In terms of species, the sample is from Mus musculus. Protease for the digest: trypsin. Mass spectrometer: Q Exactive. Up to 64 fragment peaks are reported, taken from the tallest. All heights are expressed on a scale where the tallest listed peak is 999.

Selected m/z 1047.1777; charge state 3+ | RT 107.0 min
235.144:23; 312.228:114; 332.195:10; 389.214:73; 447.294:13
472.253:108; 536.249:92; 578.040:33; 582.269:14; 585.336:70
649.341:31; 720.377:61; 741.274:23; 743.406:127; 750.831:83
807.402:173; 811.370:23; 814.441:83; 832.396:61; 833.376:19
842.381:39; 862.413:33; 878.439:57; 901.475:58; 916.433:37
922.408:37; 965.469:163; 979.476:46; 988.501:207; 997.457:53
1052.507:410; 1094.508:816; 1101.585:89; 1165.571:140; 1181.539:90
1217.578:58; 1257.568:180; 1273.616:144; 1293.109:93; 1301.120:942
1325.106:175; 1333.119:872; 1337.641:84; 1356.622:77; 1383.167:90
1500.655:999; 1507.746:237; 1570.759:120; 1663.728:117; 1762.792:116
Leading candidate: LVVYPWTQRYFDSFGDLSSASAIM(+15.99)GNAK
Match confidence: 90%
Molecular formula: C143H211N35O43S
Monoisotopic mass: 3138.5121 Da
Cleavages seen: 13 of 27
Precursor neutral mass: 3138.511 Da
Termini: one end was not made by the enzyme
Order taken from the database: L1-V3, P5-F14, G15-D16, N26-K28
Marked peaks: y24-CH4SO++ 1301.120, y24++ 1333.119, y11 1052.507, y16-CH4SO 1507.746, y11-CH4SO 988.501, y8 807.402, y10 965.469, y12 1165.571, y8-CH4SO 743.406, b3 312.228, y5-CH4SO 472.253, y5 536.249, y12-CH4SO 1101.585, y14 1337.641, y9-CH4SO 814.441, y4 389.214, y6-CH4SO 585.336, y7 720.377, y10-CH4SO 901.475, y9 878.439, y6 649.341, RYFD internal 582.269, y3 332.195